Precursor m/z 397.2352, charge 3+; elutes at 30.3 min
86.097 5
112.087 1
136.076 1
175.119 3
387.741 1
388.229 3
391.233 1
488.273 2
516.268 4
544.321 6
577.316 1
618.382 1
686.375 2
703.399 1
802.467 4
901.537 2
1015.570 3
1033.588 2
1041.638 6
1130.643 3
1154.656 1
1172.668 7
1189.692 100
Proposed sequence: RRGYIGVVNR
Estimated confidence: almost certain, 99%
Competing matches: none
Formula: C51H88N20O13 | Calculated monoisotopic mass: 1188.6840 Da | Precursor mass error: -0.2 ppm | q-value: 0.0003 | Observed mass: 1188.684 Da | Order not shown by the fragments: R2-I5
Labelled peaks: 1189.692 is prec+, 544.321 is y5+, 86.097 is immonium L/I, 802.467 is b7+, 516.268 is b4-NH3+, 1015.570 is b9+, 388.229 is y3+, 175.119 is y1+, 901.537 is b8+, 686.375 is b6-NH3+, 1033.588 is y9+, 703.399 is b6+, 136.076 is immonium Y, 391.233 is prec-H2O+++, 112.087 is immonium R-NH3

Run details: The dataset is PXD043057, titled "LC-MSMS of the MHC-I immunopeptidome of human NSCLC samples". The sample derives from Homo sapiens. A protease was not used on the sample before the peptides were measured. Tandem mass spectra were obtained on orbitrap.